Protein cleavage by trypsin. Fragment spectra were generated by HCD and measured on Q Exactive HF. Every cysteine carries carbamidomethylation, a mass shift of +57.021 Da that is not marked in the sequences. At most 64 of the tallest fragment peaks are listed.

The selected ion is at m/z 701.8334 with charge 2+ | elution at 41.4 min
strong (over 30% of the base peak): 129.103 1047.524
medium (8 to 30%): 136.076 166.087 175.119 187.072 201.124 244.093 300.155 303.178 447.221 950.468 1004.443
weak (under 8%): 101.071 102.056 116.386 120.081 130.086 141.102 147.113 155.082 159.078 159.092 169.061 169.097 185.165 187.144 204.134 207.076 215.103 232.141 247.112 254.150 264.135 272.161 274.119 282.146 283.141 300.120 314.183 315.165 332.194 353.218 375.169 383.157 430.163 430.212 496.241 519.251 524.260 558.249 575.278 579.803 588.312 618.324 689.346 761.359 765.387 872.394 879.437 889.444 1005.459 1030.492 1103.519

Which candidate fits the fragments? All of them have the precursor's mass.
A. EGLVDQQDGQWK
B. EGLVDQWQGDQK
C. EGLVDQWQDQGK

(C)
Matches (b and y ions) = 6 for A, 8 for B and 10 for C.

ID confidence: firm
Assignments:
129.10 → y1-H2O
187.07 → b2
1004.44 → y8
447.22 → y4
300.16 → b3
761.36 → y6
204.13 → y2
332.19 → y3
169.06 → b2-H2O
147.11 → y1
558.25 → y5-NH3
575.28 → y5
101.07 → immonium Q
130.09 → y1-NH3
315.17 → y3-NH3
872.39 → y7-NH3
314.18 → y3-H2O
282.15 → b3-H2O
102.06 → a1
159.09 → immonium W
496.24 → b5-H2O
272.16 → a3
159.08 → a2
1103.52 → y9
Further peaks fit a co-eluting peptide: DIKPANFVTDAGR (2+, m/z 702.37): y1 175.12, y2 232.14, y3 303.18, y5 519.25, y6 618.32, y7 765.39, y8 879.44, y9 950.47, y10 1047.52